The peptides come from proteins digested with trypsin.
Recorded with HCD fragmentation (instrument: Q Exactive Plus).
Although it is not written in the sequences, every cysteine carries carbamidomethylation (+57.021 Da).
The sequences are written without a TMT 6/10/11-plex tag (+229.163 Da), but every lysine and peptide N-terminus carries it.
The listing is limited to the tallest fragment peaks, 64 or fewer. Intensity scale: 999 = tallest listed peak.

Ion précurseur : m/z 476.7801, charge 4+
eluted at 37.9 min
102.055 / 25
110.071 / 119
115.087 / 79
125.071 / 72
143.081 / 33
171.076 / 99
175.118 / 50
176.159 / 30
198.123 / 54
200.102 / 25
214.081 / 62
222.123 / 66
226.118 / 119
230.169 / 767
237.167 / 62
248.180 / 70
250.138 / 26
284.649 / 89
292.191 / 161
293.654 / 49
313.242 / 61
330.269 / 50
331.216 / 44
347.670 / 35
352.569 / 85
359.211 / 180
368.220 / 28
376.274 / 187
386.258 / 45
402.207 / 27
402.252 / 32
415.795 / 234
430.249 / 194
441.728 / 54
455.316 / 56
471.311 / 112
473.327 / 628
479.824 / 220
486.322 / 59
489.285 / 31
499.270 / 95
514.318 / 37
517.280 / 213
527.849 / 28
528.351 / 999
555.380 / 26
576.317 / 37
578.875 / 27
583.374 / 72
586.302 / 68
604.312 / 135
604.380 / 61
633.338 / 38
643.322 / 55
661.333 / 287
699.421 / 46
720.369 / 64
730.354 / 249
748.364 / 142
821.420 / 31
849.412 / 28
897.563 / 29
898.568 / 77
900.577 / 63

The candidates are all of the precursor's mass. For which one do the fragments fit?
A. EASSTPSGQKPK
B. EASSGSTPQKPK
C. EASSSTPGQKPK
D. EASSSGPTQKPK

Which one? B, EASSGSTPQKPK.

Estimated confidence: firm
Assigned peaks: 376.274 -> y1 +K, 473.327 -> y2 +P, 237.167 -> y2(2+), 415.795 -> y3(2+) +K, 479.824 -> y4(2+) +Q, 528.351 -> y5(2+) +P, 352.569 -> y5(3+), 578.875 -> y6(2+) +T, 359.211 -> b1 +E, 430.249 -> b2 +A, 517.280 -> b3 +S, 604.312 -> b4 +S, 661.333 -> b5 +G, 748.364 -> b6 +S, 849.412 -> b7 +T, 455.316 -> y2-H2O, 471.311 -> y4-NH3(2+), 499.270 -> b3-H2O, 586.302 -> b4-H2O, 643.322 -> b5-H2O, 730.354 -> b6-H2O, 331.216 -> a1, 402.252 -> a2, 489.285 -> a3, 576.317 -> a4, 633.338 -> a5, 720.369 -> a6, 821.420 -> a7, 198.123 -> int. PQ-CO, 226.118 -> int. PQ, 486.322 -> int. QK, 583.374 -> int. PQK, 102.055 -> Imm-E, 230.169 -> intact tag